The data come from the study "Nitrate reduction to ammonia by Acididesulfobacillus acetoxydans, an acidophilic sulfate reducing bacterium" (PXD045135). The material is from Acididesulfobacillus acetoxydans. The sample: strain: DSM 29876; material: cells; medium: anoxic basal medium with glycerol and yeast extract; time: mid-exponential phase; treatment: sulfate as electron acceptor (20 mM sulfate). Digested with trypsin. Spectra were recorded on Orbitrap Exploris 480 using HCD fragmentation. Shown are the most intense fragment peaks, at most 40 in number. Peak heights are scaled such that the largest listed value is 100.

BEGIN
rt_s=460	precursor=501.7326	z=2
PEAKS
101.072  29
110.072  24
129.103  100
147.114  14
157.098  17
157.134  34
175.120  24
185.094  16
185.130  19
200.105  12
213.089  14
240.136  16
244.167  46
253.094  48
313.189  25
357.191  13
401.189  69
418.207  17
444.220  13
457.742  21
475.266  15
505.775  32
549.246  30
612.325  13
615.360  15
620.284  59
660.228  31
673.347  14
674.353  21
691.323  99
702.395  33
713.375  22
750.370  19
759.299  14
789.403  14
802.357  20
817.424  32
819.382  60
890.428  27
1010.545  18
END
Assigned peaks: y1 +K 147.11, y2 +P 244.17, y6 750.37, y7++ +H 444.22, b2 +DH 253.09, b5 +YED 660.23, b6 +V 759.30, y1-H2O 129.10, H immonium 110.07
Proposed peptide: DHYEDVPK [0.98]
Molecular formula: C44H63N11O16; Error: +5.2 ppm; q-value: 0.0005; Protein: Elongation factor G (fusA, A0A8S0W1Y7); Location: 672-679; Species: Acididesulfobacillus acetoxydans; Observed mass: 1001.451 Da; Cleavage: one end was not made by the enzyme; Order not shown by the fragments: Y3-D5